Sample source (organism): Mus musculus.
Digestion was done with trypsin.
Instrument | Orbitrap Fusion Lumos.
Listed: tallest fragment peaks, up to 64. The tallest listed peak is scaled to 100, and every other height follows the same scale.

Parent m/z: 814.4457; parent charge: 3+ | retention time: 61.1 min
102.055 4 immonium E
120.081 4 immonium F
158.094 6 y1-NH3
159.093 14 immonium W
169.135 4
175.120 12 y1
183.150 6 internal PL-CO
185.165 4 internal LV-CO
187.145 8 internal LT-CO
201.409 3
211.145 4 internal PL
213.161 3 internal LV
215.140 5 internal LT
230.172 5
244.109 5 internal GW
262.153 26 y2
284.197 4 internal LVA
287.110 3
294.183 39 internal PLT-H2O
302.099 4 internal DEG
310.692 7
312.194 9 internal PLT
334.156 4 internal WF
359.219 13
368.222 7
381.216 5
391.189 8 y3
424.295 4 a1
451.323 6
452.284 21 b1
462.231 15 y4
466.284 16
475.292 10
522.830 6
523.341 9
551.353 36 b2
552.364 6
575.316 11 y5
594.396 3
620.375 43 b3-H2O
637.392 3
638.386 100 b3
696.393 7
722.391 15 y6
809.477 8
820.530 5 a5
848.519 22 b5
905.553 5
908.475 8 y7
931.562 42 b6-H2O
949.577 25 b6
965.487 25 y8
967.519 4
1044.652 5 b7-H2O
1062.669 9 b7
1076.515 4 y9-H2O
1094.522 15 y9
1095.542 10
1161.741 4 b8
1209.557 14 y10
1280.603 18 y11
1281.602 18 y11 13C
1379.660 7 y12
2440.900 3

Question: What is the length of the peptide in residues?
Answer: Length: 19 residues.

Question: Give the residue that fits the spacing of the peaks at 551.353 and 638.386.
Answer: Gap 87.033: serine (S), residue mass 87.032.

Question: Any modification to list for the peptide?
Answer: Affirmative: a TMTpro tag on the N-terminus.

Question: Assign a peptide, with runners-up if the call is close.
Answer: (+304.21)-FVSPLTLVADEGWFIAESR
Match probability: 0.99

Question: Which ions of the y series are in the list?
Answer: y1, y2, y3, y4, y5, y6, y7, y8, y9, y10, y11 and y12.

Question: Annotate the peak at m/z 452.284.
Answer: The ion at m/z 452.284 is b1, corresponding to the first residue (F), charge 1+.